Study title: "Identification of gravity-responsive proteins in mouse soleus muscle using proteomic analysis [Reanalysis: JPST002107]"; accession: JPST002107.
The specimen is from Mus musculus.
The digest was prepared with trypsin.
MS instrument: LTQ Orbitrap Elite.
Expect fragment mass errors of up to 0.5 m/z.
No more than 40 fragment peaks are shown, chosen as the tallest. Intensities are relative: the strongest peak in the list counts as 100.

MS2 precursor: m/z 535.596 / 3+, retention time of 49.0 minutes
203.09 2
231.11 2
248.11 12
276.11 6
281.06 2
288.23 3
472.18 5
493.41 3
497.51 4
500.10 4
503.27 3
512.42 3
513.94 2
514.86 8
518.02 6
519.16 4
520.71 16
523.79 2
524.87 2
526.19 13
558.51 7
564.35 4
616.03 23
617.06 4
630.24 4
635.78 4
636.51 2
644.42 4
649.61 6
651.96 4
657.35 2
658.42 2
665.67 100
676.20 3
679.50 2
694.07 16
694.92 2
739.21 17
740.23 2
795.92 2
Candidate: (+57.02)-AFVDSC(+57.02)LQLHETK
Est. probability: 65%
Competing matches: AFVD(+57.02)SC(+57.02)LQLHETK (5%)
The site of the modification is ambiguous.
Peaks accounted for (first sequence):
231.11: y2-NH3+
248.11: y2+ or a2+
276.11: b2+
472.18: b4-H2O+
514.86: y8++
558.51: y9++
616.03: y10++
665.67: y11++
679.50: b11++
739.21: y12++